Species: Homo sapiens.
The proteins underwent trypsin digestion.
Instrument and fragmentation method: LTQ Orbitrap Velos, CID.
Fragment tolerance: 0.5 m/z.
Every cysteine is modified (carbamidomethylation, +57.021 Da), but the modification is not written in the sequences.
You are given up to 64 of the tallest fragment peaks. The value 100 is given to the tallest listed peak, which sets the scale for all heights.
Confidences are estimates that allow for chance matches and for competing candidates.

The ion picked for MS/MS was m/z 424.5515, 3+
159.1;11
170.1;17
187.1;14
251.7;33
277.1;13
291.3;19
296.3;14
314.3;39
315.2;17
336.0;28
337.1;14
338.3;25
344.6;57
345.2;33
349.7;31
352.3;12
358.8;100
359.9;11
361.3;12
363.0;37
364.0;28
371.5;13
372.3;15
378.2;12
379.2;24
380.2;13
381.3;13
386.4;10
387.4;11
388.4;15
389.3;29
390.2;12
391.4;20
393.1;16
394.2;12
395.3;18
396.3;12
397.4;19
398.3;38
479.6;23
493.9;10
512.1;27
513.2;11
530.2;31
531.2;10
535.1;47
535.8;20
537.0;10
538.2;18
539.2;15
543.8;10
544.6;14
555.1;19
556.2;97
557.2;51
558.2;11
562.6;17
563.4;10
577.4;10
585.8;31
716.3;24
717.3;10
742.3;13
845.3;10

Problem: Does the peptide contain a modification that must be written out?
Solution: Yes. To report: a SILAC label on K10.

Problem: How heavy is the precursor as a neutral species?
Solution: 1270.633 Da = 3 × (m/z − 1.00728).

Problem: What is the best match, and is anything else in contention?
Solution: TGHSFWEIYK[Label:2H(4)]
Assignment confidence: 99%

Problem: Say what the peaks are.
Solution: 296.3 is b3 or y2-H2O; 314.3 is y2; 349.7 is b6-H2O^2; 358.8 is b6^2; 479.6 is b8^2 or y7-H2O^2; 530.2 is b5; 531.2 is b5 M+1; 556.2 is y4; 585.8 is y9^2; 716.3 is b6; 717.3 is b6 M+1; 742.3 is y5; 845.3 is b7

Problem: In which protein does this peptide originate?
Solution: Serine-protein kinase ATM (ATM, Q13315), residues 1745 to 1754.

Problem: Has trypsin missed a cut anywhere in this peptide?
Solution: No missed cleavages.

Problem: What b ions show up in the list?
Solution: b5, b6 and b7.